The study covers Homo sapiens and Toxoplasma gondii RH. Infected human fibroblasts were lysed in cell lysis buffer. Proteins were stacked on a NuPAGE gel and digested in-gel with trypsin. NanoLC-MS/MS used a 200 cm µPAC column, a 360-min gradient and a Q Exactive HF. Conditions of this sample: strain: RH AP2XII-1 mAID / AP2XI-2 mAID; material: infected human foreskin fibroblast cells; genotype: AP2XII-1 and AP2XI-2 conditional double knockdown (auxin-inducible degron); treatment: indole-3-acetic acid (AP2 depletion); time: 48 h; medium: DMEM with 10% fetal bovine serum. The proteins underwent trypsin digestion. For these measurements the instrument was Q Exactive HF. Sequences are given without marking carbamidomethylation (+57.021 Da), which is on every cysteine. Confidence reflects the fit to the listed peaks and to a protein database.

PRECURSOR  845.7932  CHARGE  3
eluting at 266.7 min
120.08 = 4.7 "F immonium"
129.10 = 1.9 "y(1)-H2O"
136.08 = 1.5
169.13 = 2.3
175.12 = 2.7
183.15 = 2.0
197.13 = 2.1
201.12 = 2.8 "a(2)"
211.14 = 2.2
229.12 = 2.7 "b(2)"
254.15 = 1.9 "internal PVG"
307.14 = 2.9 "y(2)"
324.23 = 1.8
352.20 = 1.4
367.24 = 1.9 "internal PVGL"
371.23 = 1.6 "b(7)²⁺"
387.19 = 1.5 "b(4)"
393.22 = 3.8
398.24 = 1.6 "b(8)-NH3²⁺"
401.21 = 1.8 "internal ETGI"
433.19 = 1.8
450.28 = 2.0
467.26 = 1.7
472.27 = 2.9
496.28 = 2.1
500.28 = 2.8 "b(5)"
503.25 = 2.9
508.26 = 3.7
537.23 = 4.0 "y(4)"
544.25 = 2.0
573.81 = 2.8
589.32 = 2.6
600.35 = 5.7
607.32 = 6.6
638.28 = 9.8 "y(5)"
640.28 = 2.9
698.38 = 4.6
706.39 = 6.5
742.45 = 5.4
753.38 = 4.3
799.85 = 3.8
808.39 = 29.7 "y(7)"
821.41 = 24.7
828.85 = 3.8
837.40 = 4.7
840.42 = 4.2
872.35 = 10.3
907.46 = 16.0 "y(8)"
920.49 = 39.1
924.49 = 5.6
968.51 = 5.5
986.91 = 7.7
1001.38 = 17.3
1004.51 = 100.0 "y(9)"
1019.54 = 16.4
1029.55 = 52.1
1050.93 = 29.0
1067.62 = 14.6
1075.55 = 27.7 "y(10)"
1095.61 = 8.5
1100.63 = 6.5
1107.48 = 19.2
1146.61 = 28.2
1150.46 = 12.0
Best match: VETGILKAGMVLTFAPVGLTTECK (good)
Modifications: only the fixed ones
Elemental formula: C113H191N27O34S2
Theoretical neutral mass: 2534.3488 Da
Intensity explained: 35%
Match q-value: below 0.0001
Residues the ladder does not order: V1-E2, T3-G4, L6-K7, A8-F14, G18-L19, T21-E22, C23-K24